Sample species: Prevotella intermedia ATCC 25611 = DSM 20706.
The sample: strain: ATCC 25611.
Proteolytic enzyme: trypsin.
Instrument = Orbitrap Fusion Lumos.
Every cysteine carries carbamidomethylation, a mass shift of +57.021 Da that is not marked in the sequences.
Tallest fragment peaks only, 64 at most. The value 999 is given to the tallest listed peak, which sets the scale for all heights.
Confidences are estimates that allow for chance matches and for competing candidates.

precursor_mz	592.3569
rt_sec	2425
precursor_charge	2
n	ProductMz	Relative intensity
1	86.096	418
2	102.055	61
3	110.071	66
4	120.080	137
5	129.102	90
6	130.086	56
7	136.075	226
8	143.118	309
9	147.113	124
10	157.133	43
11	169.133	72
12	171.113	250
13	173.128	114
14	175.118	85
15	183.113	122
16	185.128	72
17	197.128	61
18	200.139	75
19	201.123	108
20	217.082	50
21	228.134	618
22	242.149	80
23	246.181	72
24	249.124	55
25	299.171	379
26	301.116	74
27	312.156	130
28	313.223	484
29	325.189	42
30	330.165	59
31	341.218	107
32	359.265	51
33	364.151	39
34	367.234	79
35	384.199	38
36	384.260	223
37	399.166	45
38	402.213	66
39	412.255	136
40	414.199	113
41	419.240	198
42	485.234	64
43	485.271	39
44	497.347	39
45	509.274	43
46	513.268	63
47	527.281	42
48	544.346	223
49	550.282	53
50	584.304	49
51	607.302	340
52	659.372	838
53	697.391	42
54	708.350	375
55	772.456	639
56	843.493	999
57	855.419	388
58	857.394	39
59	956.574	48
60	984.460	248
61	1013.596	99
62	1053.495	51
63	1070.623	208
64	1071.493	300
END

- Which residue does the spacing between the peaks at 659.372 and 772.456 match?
  The difference is 113.084, which corresponds to leucine or isoleucine (L/I), residue mass 113.084.

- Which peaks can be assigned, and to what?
  imm. L/I 86.096, y1-H2O 129.102, y1-NH3 130.086, a2 143.118, y1 147.113, internal IA-CO 157.133, b2 171.113, internal IA 185.128, a3 200.139, b3 228.134, internal QL 242.149, y2 246.181, internal GQL 299.171, internal N(+0.98)GQ 301.116, a4 313.223, b4 341.218, y3 359.265, a5 384.260, b5 412.255, internal LN(+0.98)GQ 414.199, y5 544.346, y6 659.372, b8 697.391, y7 772.456, y8 843.493, y9 956.574, y10 1013.596, y11 1070.623

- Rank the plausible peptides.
  LGGIALN(+0.98)GQLVK (firm, 99%)

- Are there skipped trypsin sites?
  No missed cleavages.

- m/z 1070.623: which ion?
  m/z 1070.623 is assigned as y11, that is, the last 11 residues (GGIALNGQLVK), charge 1+.